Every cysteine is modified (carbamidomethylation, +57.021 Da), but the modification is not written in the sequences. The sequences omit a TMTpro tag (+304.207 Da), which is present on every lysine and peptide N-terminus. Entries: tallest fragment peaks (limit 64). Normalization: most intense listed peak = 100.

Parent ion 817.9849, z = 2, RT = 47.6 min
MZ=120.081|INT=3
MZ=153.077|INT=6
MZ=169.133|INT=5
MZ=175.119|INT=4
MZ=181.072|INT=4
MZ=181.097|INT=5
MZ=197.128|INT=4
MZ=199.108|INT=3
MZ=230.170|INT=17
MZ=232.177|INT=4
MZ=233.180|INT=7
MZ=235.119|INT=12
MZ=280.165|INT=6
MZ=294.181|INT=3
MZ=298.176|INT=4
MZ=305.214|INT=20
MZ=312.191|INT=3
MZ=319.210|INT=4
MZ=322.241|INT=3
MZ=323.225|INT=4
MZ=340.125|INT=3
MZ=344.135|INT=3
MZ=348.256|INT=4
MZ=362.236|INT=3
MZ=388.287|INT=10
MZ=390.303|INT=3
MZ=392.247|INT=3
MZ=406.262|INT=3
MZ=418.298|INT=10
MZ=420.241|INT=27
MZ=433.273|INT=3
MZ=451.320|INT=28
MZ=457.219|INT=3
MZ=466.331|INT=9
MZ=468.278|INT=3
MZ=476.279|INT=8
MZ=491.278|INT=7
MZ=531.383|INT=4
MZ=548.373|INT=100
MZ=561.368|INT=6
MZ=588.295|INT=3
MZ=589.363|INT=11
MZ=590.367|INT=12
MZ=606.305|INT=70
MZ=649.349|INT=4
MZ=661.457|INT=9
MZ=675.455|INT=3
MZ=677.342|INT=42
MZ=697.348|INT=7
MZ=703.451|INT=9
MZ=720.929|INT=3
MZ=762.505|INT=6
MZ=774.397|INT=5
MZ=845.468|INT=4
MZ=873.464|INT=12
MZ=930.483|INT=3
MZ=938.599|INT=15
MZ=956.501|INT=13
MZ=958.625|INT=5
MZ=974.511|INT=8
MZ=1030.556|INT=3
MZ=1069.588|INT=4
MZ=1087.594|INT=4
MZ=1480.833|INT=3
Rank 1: DADAPVTLPK
Confidence: 99%
Molecular formula: C61[13C]14H125N13[15N]4O22 | Precursor error: +1.0 ppm | Backbone bonds with an ion: 9 of 9 | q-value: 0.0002 | From protein: Amyloid beta precursor like protein 1 (Aplp1, A0A8I6AD03) | Species: Rattus norvegicus
Peaks accounted for: 169.13: int(PV-CO); 197.13: int(PV); 280.17: int(PVT-H2O); 294.18: int(TLP-H2O); 298.18: int(PVT); 305.21: whole tag; 312.19: int(TLP); 392.25: a1; 420.24: b1; 451.32: y1; 491.28: b2; 548.37: y2; 588.30: b3-H2O; 606.31: b3; 649.35: a4; 661.46: y3; 677.34: b4; 762.51: y4; 774.40: b5; 845.47: a6; 873.46: b6; 956.50: b7-H2O; 958.63: y6; 974.51: b7; 1069.59: b8-H2O; 1087.59: b8

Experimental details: In terms of species, the sample is from Rattus norvegicus. Experimental condition: material: whole brain. Proteolytic enzyme: trypsin. Spectra from Orbitrap Fusion, fragmentation method HCD.